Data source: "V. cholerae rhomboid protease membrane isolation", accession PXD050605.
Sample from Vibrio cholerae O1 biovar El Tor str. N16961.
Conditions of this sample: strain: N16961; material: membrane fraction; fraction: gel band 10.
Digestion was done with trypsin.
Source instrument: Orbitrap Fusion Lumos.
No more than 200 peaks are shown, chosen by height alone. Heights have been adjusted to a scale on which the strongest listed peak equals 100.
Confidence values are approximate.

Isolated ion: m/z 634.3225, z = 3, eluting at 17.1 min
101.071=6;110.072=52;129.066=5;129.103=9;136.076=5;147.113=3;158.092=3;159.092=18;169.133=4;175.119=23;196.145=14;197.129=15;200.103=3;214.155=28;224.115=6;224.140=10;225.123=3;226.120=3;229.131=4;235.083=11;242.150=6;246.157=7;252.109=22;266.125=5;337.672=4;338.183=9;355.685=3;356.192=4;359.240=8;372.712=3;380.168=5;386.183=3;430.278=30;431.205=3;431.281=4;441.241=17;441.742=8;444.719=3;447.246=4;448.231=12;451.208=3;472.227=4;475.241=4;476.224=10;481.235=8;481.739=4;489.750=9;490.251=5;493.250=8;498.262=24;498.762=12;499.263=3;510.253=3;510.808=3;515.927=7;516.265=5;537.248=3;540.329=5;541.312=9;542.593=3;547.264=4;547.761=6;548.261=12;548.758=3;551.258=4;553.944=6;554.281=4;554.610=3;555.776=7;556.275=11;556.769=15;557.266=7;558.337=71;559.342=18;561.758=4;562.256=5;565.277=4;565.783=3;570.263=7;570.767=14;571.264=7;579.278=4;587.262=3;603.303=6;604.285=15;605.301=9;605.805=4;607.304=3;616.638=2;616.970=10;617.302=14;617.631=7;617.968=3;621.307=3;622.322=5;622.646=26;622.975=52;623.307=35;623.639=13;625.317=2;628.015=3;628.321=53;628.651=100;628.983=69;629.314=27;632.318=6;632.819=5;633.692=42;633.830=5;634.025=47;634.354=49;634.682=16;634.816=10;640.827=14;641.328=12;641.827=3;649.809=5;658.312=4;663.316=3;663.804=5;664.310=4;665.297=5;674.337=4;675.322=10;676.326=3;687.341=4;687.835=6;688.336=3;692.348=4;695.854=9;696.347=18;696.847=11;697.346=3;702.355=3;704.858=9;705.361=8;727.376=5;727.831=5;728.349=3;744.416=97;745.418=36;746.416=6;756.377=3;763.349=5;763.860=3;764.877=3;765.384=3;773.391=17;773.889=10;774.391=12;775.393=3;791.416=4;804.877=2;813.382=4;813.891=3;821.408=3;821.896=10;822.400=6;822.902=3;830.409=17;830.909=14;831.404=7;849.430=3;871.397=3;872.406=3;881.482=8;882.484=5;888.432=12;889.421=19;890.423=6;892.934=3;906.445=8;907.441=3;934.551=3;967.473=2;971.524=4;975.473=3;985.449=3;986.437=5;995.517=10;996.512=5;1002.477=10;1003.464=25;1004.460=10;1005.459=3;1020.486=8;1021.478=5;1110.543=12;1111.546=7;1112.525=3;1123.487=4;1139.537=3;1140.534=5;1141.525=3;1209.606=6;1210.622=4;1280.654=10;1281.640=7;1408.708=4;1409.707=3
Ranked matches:
1) QINHQAVDNHWQALAR, secure
Error: +0.2 ppm | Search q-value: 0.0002 | Source protein: Uncharacterized protein (VC_1492, Q9KRZ1) | Protein positions: 1514-1529 | Taxon: Vibrio cholerae | Precursor neutral mass: 1899.946 Da | Residues whose order the peaks leave open: Q1-I2
Assignments: 101.071 [a1], 110.072 [immonium H], 158.092 [y1-NH3], 159.092 [immonium W], 175.119 [y1], 200.103 [int(QA)], 214.155 [a2], 224.115 [int(NH-CO)], 224.140 [b2-H2O], 225.123 [b2-NH3], 229.131 [y2-NH3], 242.150 [b2], 246.157 [y2], 252.109 [int(NH)], 266.125 [int(HQ)], 337.672 [b6-H2O++], 338.183 [b3-H2O], 356.192 [b3], 359.240 [y3], 372.712 [y6++], 380.168 [int(NHQ)], 386.183 [int(WQA)], 430.278 [y4], 431.281 [y4 iso1], 441.241 [y7++], 441.742 [y7++ iso1], 444.719 [b8-H2O++], 451.208 [int(NHQA)], 475.241 [b4-H2O], 476.224 [b4-NH3], 489.750 [y8-NH3++], 490.251 [y8-NH3++ iso1], 493.250 [b4], 498.262 [y8++], 498.762 [y8++ iso1], 499.263 [int(WQAL)], 515.927 [y13+++], 516.265 [y13+++ iso1], 541.312 [y5-NH3], 547.264 [y9-NH3++], 553.944 [y14+++], 554.281 [y14+++ iso1], 554.610 [y14+++ iso2], 555.776 [y9++], 558.337 [y5], 559.342 [y5 iso1], 570.767 [b10-NH3++], 571.264 [b10-NH3++ iso1], 579.278 [b10++], 603.303 [b5-H2O], 604.285 [b5-NH3], 621.307 [b5], 628.321 [precursor-H2O+++], 628.651 [precursor-NH3+++], 628.983 [precursor-NH3+++ iso1], 629.314 [precursor-NH3+++ iso2], 632.318 [y11-NH3++], 632.819 [y11-NH3++ iso1], 640.827 [y11++], 641.328 [y11++ iso1], 641.827 [y11++ iso2], 663.316 [b11-H2O++], 663.804 [b11-NH3++], 664.310 [b11-NH3++ iso1], 674.337 [b6-H2O], 675.322 [b6-NH3], 676.326 [b6-NH3 iso1], 692.348 [b6], 695.854 [y12-H2O++], 696.347 [y12-NH3++], 696.847 [y12-NH3++ iso1], 697.346 [y12-NH3++ iso2], 704.858 [y12++], 705.361 [y12++ iso1], 727.831 [b12-NH3++], 744.416 [y6], 745.418 [y6 iso1], 746.416 [y6 iso2], 763.349 [b13-NH3++], 764.877 [y13-NH3++], 765.384 [y13-NH3++ iso1], 773.391 [y13++], 773.889 [y13++ iso1], 774.391 [y13++ iso2], 791.416 [b7], 821.408 [y14-H2O++], 821.896 [y14-NH3++], 822.400 [y14-NH3++ iso1], 822.902 [y14-NH3++ iso2], 830.409 [y14++], 830.909 [y14++ iso1], 831.404 [y14++ iso2], 881.482 [y7], 882.484 [y7 iso1], 888.432 [b8-H2O], 889.421 [b8-NH3], 890.423 [b8-NH3 iso1], 906.445 [b8], 907.441 [b8 iso1], 995.517 [y8], 996.512 [y8 iso1], 1002.477 [b9-H2O], 1003.464 [b9-NH3], 1004.460 [b9-NH3 iso1], 1005.459 [b9-NH3 iso2], 1020.486 [b9], 1110.543 [y9], 1111.546 [y9 iso1], 1139.537 [b10-H2O], 1209.606 [y10], 1280.654 [y11], 1408.708 [y12], 1409.707 [y12 iso1]